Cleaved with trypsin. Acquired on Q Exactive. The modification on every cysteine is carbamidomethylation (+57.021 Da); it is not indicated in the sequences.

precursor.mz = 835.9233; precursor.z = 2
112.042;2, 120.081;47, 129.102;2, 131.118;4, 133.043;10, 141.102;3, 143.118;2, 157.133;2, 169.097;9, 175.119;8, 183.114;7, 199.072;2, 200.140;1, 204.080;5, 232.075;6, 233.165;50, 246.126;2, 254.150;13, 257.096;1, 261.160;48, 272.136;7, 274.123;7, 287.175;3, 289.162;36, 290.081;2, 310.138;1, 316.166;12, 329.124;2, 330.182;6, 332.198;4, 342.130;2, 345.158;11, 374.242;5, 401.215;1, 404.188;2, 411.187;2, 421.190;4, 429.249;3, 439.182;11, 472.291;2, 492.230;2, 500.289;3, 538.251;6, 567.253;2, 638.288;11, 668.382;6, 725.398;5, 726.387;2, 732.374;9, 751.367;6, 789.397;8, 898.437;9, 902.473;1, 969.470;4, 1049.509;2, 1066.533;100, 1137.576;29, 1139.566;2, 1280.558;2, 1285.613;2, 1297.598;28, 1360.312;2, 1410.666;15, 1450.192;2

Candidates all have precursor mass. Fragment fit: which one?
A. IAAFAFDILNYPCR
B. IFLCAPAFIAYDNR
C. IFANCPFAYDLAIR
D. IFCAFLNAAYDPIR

B (IFLCAPAFIAYDNR).

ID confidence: 0.99
Fragment assignments: 175.119 -> y1 +R, 289.162 -> y2 +N, 404.188 -> y3 +D, 567.253 -> y4 +Y, 638.288 -> y5 +A, 751.367 -> y6 +I, 898.437 -> y7 +F, 969.470 -> y8 +A, 1066.533 -> y9 +P, 1137.576 -> y10 +A, 1297.598 -> y11 +C, 1410.666 -> y12 +L, 261.160 -> b2 +IF, 374.242 -> b3 +L, 272.136 -> y2-NH3, 1049.509 -> y9-NH3, 1280.558 -> y11-NH3, 902.473 -> b8-H2O, 233.165 -> a2, 141.102 -> internal AP-CO, 169.097 -> internal AP, 204.080 -> internal CA-CO, 232.075 -> internal CA, 246.126 -> internal LC-CO, 274.123 -> internal LC, 316.166 -> internal PAF, 332.198 -> internal AFI, 345.158 -> internal LCA, 421.190 -> internal FLC, 429.249 -> internal PAFI, 492.230 -> internal FLCA, 500.289 -> internal PAFIA, 120.081 -> Imm-F, 133.043 -> Imm-C(cam)